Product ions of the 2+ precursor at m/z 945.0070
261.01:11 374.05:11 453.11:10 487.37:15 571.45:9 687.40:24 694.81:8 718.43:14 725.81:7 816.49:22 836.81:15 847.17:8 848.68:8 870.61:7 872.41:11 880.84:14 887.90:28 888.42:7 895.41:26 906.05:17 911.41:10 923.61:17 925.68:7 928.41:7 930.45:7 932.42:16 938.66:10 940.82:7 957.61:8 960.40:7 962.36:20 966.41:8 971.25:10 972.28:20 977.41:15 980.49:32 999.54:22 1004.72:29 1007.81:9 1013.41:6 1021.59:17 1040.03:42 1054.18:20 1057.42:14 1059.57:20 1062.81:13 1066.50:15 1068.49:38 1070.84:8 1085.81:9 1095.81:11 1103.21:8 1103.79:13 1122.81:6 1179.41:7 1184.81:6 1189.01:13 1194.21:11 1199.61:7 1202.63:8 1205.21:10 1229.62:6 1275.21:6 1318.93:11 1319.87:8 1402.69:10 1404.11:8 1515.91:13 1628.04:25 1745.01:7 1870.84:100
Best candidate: DKDLVFELLESLLLNK
P(correct): 0.99
Runners-up: none in contention
Molecular formula: C87H145N19O27 | Precursor mass error: -29.8 ppm | Explained intensity: 22% | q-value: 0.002 | Source protein: ferredoxin:thioredoxin reductase (TOL2_C17340, K0NG31) | Location: 24-39 | Organism: Desulfobacula toluolica | Observed mass: 1887.999 Da | Order not shown by the fragments: K2-V5, E7-L8, S11-L12, N15-K16
Annotated peaks: {"261.01": "y2", "374.05": "y3", "487.37": "y4", "687.40": "y6", "816.49": "y7", "1318.93": "y11", "887.90": "y15^2", "571.45": "b5", "718.43": "b6", "960.40": "b8", "1202.63": "b10", "1402.69": "b12", "1515.91": "b13", "1628.04": "y14-18", "1184.81": "b10-18", "1319.87": "y11 13C"}

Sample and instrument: This one is from Desulfobacula toluolica Tol2. Experimental condition: strain: Tol2; material: cells. Digestion: trypsin. Note that the instrument was Bruker Daltonics amaZon series. Fragment masses are of low resolution, good to about 0.5 m/z.